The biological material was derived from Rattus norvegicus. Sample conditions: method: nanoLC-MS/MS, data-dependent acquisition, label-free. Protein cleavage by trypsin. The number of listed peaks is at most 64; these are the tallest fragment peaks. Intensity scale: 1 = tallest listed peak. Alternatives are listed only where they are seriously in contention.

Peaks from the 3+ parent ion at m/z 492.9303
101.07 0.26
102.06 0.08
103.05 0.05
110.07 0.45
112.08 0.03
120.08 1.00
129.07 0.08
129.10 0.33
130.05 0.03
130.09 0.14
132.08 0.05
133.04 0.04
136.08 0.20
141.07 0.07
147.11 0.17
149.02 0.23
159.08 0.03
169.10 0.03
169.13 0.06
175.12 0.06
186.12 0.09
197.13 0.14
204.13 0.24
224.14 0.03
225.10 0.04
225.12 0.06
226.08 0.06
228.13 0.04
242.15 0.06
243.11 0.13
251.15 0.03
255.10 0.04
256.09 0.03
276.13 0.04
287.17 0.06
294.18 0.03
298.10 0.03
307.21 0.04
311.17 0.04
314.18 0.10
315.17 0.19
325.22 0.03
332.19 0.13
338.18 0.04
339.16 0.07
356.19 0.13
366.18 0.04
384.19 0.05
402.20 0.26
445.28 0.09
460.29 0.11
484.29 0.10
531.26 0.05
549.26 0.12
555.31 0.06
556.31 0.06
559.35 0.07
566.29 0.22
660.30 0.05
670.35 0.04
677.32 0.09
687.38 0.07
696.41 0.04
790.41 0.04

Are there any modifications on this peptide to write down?
No, none.

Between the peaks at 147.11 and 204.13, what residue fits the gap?
Gap of 57.02 observed, consistent with residue mass 57.02 for glycine (G).

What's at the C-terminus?
It is lysine (K).

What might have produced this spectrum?
KGTDFQLNQLQGK
How sure: very high, 99%

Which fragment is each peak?
101.07 immonium Q, 120.08 immonium F, 129.10 y1-H2O, 130.09 y1-NH3, 141.07 internal-GT-H2O, 147.11 y1, 159.08 internal-GT, 169.10 b2-NH3, 186.12 b2, 204.13 y2, 228.13 internal-LN, 242.15 internal-QL, 243.11 internal-NQ, 276.13 internal-FQ, 287.17 b3, 314.18 y3-H2O, 315.17 y3-NH3, 332.19 y3, 339.16 b6^2+, 356.19 internal-QLN, 384.19 b4-H2O, 402.20 b4, 445.28 y4, 531.26 b5-H2O, 549.26 b5, 556.31 y5-NH3, 660.30 b6-NH3, 670.35 y6-NH3, 677.32 b6, 687.38 y6, 790.41 b7

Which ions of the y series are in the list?
y1, y2, y3, y4 and y6.

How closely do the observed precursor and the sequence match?
That is an error of -2.8 ppm, since the calculated m/z is 492.9317.

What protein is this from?
Serotransferrin (Tf, P12346), residues 122 to 134; it is shared, with other genes numbering 1.

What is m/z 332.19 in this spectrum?
The identity of the m/z 332.19 peak is y3: the last 3 residues (QGK), charge 1+.